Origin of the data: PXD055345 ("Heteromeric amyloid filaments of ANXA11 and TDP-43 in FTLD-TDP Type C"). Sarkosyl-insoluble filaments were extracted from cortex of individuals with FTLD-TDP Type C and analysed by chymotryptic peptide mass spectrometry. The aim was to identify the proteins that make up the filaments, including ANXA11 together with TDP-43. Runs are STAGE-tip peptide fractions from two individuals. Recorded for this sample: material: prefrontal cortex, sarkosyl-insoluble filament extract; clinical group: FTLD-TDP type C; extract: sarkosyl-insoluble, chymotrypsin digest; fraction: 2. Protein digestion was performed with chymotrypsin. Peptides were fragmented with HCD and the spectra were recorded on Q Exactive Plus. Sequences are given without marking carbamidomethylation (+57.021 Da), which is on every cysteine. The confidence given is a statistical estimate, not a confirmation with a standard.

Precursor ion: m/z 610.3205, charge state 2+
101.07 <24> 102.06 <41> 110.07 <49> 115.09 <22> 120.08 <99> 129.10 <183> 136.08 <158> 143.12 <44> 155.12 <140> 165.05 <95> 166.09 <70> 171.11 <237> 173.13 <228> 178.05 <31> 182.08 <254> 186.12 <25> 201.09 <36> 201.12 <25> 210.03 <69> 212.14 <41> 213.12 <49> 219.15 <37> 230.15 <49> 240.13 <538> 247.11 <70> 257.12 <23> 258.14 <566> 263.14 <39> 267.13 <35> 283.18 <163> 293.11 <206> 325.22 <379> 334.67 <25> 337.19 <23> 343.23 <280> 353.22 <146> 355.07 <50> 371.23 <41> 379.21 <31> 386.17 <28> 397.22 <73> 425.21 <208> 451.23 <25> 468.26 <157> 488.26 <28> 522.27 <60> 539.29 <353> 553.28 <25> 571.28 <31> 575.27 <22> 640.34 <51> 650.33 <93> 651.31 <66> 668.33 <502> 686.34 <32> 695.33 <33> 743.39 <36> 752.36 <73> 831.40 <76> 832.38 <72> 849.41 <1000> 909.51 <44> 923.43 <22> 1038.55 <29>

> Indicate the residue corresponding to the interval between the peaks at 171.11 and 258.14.
Gap: 87.03 | Match: serine (S) | Residue mass: 87.03

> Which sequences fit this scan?
LGSIPGKNAAEY (confidence 99%)

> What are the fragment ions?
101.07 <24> [none] 102.06 <41> [E immonium] 110.07 <49> [none] 115.09 <22> [none] 120.08 <99> [none] 129.10 <183> [none] 136.08 <158> [Y immonium] 143.12 <44> [a2] 155.12 <140> [none] 165.05 <95> [none] 166.09 <70> [none] 171.11 <237> [b2] 173.13 <228> [internal SI-CO] 178.05 <31> [none] 182.08 <254> [y1] 186.12 <25> [internal GK] 201.09 <36> [internal AE] 201.12 <25> [internal SI] 210.03 <69> [none] 212.14 <41> [none] 213.12 <49> [none] 219.15 <37> [none] 230.15 <49> [a3] 240.13 <538> [b3-H2O] 247.11 <70> [none] 257.12 <23> [internal NAA] 258.14 <566> [b3] 263.14 <39> [none] 267.13 <35> [none] 283.18 <163> [internal PGK] 293.11 <206> [y2-H2O] 325.22 <379> [none] 334.67 <25> [none] 337.19 <23> [none] 343.23 <280> [a4] 353.22 <146> [b4-H2O] 355.07 <50> [none] 371.23 <41> [b4] 379.21 <31> [none] 386.17 <28> [internal NAAE] 397.22 <73> [internal PGKN] 425.21 <208> [y8^2+] 451.23 <25> [none] 468.26 <157> [internal PGKNA] 488.26 <28> [none] 522.27 <60> [none] 539.29 <353> [internal PGKNAA] 553.28 <25> [none] 571.28 <31> [none] 575.27 <22> [none] 640.34 <51> [none] 650.33 <93> [none] 651.31 <66> [none] 668.33 <502> [none] 686.34 <32> [none] 695.33 <33> [y6] 743.39 <36> [none] 752.36 <73> [y7] 831.40 <76> [y8-H2O] 832.38 <72> [y8-NH3] 849.41 <1000> [y8] 909.51 <44> [b10] 923.43 <22> [none] 1038.55 <29> [none]

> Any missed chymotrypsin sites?
No cut occurred after L1, so the count is 1.

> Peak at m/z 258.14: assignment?
At m/z 258.14: b3, corresponding to the first 3 residues (LGS), charge 1+.

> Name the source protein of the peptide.
Isoleucine--tRNA ligase, mitochondrial (IARS2, Q9NSE4), residues 890 to 901.

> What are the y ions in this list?
y1, y6, y7 and y8.